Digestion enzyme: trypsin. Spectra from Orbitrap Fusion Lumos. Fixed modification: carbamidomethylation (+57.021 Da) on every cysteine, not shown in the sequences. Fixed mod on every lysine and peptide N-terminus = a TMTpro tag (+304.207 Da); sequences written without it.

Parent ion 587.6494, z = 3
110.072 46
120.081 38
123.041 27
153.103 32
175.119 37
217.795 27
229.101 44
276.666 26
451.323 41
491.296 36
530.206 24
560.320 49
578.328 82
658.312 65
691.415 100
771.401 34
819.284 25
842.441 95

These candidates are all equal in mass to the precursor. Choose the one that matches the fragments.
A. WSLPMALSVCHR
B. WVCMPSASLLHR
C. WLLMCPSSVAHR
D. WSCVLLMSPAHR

A, sequence WSLPMALSVCHR.

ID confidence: firm, 99%
Peak identities:
  175.119 y1
  658.312 y5
  771.401 y6
  842.441 y7
  491.296 b1
  578.328 b2
  691.415 b3
  560.320 b2-H2O
  229.101 internal PM
  110.072 imm H